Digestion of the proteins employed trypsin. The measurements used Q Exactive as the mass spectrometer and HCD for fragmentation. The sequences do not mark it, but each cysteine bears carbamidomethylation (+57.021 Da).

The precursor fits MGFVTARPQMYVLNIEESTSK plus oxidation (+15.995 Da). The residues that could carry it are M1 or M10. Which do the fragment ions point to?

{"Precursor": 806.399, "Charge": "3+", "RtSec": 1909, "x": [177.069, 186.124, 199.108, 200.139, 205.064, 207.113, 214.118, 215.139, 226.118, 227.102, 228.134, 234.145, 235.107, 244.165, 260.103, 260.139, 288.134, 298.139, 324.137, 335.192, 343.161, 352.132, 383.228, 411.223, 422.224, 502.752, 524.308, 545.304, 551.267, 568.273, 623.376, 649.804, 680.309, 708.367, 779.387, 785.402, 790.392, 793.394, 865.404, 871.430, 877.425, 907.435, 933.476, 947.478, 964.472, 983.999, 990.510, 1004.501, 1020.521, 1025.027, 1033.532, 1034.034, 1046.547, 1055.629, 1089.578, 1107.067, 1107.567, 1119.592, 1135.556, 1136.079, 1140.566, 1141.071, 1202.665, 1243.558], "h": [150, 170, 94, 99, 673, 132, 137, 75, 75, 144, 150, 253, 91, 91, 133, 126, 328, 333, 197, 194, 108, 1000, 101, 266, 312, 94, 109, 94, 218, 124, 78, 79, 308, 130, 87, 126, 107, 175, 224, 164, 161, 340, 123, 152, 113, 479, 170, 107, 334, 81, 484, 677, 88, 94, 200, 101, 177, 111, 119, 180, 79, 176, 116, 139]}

The peptide is M[+15.9949]GFVTARPQMYVLNIEESTSK, with the modification on M1. Placement on M1 fits b2 at 205.064, b3 at 352.132 and y18^2 at 1033.532; placement on M10 does not.

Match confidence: 0.99
Marked peaks:
y2 234.145
y3 335.192
y4 422.224
y5 551.267
y6 680.309
y7 793.394
y8 907.435
y9 1020.521
y10 1119.592
y16^2 933.476
y17^2 983.999
y18^2 1033.532
y19^2 1107.067
b2 205.064
b3 352.132
b7 779.387
b9 1004.501
b9^2 502.752
b10^2 568.273
b11^2 649.804
y18-NH3^2 1025.027
b3-CH4SO 288.134
a2 177.069
a3 324.137
int(LN-CO) 200.139
int(PQ) 226.118
int(LN) 228.134
y18^2 M+1 1034.034
y19^2 M+1 1107.567